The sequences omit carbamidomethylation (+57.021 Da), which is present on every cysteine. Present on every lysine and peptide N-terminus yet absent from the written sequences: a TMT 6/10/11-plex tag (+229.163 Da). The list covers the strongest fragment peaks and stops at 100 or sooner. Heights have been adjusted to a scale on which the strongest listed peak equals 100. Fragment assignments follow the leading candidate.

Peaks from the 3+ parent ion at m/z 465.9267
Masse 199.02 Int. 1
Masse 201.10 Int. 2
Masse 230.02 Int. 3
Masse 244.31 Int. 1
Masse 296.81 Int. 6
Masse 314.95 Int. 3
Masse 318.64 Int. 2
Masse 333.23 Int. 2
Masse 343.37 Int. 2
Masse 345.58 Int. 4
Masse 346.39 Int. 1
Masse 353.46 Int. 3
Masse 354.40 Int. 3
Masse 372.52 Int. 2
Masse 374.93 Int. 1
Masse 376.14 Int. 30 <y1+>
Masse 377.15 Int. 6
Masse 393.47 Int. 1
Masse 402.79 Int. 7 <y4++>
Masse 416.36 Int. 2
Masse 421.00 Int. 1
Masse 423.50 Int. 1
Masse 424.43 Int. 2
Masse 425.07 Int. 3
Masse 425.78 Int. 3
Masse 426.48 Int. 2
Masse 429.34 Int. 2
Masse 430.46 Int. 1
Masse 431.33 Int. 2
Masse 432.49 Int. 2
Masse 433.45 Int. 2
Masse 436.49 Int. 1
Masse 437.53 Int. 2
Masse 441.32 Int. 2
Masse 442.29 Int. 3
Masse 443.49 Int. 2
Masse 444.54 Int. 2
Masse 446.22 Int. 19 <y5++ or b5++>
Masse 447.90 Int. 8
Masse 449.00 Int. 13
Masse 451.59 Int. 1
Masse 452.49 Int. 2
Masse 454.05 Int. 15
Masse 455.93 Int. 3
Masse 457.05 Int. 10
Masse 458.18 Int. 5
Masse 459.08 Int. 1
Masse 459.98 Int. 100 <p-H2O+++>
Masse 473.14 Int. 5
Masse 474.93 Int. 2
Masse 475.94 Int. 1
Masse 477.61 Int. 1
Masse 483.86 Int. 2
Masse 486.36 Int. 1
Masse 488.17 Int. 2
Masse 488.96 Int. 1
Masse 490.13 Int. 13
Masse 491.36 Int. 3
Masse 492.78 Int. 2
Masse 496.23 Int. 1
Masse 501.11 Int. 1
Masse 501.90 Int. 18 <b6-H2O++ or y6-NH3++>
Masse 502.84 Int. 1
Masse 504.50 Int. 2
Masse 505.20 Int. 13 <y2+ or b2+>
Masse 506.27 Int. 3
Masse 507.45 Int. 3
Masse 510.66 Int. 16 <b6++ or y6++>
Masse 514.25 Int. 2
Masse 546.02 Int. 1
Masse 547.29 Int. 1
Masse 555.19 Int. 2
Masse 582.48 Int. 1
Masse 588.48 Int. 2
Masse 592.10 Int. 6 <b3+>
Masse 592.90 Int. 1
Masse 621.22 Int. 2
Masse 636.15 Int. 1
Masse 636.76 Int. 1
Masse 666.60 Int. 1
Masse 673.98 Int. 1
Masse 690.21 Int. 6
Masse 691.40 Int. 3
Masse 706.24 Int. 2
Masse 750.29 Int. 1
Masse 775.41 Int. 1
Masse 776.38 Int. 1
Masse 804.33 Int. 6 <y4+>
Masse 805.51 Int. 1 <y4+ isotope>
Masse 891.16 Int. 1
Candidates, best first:
1) M(ox)QSLWEK (prob. 55%)

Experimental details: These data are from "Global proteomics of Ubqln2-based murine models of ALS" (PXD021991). The study's record names Homo sapiens and Mus musculus. Experimental condition: material: hippocampus; tmt channels: Ubqln2 knockout and wild type littermates mixed; method: TMT10-plex SPS-MS3, Orbitrap Fusion; fraction: 8. Cleaved with trypsin. Spectra were acquired by CID fragmentation. Fragment tolerance: 0.5 m/z.